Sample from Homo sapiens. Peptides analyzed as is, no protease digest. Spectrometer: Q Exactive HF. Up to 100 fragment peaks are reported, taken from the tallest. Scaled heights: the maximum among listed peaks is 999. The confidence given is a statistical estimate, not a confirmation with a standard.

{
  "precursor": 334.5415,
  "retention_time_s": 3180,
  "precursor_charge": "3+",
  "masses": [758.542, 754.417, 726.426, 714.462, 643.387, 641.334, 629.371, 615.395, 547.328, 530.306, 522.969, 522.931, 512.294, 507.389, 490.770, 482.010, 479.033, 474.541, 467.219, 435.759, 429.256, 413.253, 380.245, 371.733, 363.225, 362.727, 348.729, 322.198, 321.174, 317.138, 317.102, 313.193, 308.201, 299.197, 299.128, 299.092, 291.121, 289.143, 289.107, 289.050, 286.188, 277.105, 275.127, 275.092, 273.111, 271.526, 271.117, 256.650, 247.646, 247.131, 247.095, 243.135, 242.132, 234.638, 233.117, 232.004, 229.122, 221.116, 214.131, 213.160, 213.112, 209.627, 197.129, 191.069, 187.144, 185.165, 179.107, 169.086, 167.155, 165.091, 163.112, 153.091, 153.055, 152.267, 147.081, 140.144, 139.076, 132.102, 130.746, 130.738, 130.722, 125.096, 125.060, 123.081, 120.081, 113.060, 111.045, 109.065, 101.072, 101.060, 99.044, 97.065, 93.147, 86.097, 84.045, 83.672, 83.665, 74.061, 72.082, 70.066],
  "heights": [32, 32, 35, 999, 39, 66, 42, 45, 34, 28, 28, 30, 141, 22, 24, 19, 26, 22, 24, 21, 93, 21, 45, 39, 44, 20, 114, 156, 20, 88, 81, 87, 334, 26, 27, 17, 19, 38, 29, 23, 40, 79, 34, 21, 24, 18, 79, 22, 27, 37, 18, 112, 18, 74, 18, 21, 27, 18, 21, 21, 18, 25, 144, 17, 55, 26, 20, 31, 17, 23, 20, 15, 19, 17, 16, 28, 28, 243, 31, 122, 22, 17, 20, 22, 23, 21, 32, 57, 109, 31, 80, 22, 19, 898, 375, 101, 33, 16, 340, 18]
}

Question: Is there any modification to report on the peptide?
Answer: No, there is none to report.

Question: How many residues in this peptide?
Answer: 9 residues.

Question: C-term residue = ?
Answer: Leucine or isoleucine, symbol L/I.

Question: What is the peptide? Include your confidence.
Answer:
#1 GRSKTIVQL | very high, 99%

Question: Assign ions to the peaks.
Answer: 132.102 (y1) | 214.131 (b2) | 429.256 (b4) | 530.306 (b5) | 643.387 (b6) | 322.198 (b6^2+) | 371.733 (b7^2+) | 435.759 (b8^2+) | 243.135 (y2-NH3) | 512.294 (b5-H2O) | 256.650 (b5-H2O^2+) | 313.193 (b6-H2O^2+) | 362.727 (b7-H2O^2+) | 363.225 (b7-NH3^2+) | 615.395 (a6) | 72.082 (immonium V) | 74.061 (immonium T) | 84.045 (immonium Q-NH3) | 86.097 (immonium L/I) | 101.072 (immonium Q)

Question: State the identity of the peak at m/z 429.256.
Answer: Identity of m/z 429.256: b4 - the first 4 residues (GRSK), charge 1+.

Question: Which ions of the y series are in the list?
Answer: y1.

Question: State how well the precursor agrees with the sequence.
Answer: Against the calculated m/z of 334.5416, the error is -0.3 ppm.